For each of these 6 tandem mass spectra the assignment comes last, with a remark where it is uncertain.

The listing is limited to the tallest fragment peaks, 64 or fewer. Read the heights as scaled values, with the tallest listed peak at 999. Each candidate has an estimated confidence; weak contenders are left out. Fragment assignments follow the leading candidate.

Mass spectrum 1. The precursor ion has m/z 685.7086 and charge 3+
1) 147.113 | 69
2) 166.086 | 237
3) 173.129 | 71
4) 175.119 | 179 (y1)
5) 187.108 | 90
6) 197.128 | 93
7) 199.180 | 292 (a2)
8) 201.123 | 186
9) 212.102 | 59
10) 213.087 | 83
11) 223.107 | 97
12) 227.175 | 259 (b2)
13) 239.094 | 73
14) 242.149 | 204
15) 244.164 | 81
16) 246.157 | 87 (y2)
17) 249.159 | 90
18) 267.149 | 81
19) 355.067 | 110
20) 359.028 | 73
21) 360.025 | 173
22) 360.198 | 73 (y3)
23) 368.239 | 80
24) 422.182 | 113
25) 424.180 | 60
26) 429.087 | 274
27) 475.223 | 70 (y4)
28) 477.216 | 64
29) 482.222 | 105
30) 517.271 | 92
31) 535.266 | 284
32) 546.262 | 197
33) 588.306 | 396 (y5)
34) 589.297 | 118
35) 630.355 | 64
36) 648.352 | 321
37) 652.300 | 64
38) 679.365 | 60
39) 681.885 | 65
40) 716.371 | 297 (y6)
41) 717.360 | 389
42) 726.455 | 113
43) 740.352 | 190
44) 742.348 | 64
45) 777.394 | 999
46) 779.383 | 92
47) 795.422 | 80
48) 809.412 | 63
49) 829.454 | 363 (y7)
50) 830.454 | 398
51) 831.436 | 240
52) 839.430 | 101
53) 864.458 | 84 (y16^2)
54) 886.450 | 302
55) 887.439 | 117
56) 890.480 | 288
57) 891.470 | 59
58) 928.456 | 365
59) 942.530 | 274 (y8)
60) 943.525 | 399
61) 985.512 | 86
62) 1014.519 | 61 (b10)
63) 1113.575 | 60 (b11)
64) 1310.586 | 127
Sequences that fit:
1. ILTATVDNAN[+0.9840]VLLQIDNAR 0.45
2. ILTATVDN[+0.9840]ANVLLQIDNAR 0.45
The site of the modification is ambiguous.

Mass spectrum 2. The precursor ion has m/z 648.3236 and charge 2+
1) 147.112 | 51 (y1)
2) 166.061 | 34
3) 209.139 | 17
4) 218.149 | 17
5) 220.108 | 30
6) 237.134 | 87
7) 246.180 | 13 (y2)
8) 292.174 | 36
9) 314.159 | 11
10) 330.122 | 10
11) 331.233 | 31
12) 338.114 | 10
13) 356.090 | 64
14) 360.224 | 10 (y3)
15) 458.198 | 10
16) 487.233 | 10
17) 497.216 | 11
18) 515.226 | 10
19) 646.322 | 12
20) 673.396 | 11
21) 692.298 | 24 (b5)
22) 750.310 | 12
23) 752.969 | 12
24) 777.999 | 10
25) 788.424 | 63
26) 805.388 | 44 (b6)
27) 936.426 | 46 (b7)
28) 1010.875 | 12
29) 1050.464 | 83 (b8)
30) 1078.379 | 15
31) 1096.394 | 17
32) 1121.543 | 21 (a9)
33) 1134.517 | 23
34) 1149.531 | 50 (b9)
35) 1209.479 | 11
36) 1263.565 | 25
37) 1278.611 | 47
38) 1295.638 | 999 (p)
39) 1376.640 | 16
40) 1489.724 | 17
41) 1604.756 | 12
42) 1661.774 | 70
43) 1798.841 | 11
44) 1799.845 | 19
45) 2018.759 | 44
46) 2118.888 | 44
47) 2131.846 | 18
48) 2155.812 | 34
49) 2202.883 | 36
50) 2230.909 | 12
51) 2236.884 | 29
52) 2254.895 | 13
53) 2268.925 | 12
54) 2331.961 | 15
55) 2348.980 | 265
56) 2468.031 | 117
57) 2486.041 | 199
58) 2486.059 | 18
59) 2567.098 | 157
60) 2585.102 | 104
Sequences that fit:
1. RDYQELMNVK 0.80

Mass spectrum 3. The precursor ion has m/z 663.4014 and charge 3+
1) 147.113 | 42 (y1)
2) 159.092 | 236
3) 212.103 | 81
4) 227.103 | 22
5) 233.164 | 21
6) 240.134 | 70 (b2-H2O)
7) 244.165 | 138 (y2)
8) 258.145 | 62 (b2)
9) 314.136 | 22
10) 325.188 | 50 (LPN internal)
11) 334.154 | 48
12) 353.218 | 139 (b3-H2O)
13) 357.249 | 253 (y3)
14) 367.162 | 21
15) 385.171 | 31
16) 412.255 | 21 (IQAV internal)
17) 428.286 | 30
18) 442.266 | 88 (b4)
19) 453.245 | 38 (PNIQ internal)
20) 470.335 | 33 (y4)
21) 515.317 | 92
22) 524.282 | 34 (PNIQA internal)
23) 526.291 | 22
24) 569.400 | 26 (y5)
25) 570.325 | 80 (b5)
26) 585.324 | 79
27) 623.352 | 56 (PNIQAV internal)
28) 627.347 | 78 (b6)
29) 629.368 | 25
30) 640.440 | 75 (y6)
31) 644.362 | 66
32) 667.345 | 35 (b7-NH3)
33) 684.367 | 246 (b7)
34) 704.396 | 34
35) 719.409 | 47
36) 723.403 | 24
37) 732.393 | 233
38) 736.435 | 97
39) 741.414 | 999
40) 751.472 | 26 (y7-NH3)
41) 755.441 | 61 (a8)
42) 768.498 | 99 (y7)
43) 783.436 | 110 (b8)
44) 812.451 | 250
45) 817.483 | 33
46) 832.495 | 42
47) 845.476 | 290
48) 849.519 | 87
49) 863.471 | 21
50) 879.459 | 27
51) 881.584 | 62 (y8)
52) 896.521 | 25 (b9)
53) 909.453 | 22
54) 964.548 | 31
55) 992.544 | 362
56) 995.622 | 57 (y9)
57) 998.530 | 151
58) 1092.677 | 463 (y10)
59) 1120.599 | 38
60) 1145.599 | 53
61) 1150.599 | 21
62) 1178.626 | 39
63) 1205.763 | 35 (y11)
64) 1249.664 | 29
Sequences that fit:
1. [+57.0215]-VTIAQGGVLPNIQAVLLPK 0.75

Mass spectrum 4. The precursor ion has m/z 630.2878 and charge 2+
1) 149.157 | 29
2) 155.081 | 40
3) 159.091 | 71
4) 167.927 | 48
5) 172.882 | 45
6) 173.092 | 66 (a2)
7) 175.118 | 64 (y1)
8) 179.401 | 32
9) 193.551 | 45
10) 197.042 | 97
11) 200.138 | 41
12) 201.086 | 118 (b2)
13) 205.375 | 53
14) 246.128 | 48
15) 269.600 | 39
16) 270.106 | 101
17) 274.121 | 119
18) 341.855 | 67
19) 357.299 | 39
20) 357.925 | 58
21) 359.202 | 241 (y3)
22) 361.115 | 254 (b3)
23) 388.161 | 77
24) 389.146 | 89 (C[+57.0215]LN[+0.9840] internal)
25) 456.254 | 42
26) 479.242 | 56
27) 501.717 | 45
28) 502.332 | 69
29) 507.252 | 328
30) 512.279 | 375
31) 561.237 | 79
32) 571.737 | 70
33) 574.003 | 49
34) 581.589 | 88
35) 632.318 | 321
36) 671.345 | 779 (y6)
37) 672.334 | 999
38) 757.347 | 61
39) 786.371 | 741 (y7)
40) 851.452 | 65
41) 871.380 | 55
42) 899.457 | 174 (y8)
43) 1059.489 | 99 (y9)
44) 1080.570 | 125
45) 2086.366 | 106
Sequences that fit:
1. AEC[+57.0215]LN[+0.9840]PSQPSR 0.95
Explained intensity: 40%
Backbone bonds with an ion: 6 of 10

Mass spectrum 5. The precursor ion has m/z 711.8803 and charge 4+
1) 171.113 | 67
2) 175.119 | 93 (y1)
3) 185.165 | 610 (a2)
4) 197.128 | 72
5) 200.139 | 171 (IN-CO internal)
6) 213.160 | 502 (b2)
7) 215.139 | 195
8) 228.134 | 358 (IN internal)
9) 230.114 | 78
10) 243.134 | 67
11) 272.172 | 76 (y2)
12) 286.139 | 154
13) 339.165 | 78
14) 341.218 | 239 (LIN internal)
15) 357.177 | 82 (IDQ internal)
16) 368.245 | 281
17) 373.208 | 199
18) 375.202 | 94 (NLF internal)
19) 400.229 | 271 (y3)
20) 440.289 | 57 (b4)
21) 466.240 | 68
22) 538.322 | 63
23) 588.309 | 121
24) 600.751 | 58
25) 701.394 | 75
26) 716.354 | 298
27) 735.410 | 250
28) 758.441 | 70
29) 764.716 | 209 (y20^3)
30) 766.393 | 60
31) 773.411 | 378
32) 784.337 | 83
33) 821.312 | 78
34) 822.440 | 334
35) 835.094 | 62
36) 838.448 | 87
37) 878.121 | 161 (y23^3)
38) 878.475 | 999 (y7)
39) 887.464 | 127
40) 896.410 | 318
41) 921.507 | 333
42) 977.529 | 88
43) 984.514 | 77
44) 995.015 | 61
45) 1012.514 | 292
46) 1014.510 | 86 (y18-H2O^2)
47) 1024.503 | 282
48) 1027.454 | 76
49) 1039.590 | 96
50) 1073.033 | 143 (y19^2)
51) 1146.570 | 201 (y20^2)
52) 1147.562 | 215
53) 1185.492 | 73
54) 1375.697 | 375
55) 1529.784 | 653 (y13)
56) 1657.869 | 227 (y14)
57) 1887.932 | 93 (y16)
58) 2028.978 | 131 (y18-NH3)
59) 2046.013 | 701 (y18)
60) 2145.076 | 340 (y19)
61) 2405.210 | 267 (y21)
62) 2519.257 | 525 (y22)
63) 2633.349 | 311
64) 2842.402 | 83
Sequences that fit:
1. VLINLFVGTDDKN[+0.9840]SVNHVIHIDQPR 0.50
2. VLINLFVGTDDKNSVN[+0.9840]HVIHIDQPR 0.40
The site of the modification is ambiguous.

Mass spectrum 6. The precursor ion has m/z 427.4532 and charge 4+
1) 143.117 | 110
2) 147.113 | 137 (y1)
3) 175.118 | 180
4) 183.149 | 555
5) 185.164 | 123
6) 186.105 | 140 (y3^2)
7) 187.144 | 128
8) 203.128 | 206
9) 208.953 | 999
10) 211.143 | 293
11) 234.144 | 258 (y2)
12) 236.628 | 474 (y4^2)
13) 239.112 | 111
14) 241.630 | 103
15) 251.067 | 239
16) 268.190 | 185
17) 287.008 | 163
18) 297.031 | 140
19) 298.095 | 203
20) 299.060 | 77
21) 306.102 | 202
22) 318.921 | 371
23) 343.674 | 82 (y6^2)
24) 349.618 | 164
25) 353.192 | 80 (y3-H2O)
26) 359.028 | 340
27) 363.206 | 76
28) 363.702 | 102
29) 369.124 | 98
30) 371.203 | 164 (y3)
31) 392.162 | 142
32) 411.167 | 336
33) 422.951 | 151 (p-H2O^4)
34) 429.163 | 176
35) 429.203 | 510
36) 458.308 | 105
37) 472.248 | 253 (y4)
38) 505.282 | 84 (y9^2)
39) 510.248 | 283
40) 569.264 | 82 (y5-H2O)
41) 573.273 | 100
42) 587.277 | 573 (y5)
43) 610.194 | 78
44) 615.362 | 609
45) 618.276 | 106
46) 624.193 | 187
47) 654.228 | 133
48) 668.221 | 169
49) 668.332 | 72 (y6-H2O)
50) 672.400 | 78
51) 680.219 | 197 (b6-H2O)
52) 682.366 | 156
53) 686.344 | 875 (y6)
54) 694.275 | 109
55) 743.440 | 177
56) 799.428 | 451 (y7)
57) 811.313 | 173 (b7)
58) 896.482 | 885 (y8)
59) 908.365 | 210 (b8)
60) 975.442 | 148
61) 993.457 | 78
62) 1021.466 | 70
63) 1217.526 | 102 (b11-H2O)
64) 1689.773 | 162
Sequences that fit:
1. ETNLDSLPLVDTHSK with a calcium ion in place of two protons (+37.947 Da); the site is not settled 0.90

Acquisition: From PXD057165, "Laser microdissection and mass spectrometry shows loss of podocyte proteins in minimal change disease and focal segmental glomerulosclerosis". The sample derives from Homo sapiens. FFPE kidney sections on PEN slides, deparaffinized; glomeruli laser-microdissected; proteins extracted by heating at 98°C in Tris/zwittergent, reduced with TCEP, alkylated with iodoacetamide, digested with trypsin/LysC; label-free LC-MS/MS on Q Exactive. Protease: trypsin. Instrument of acquisition: Q Exactive.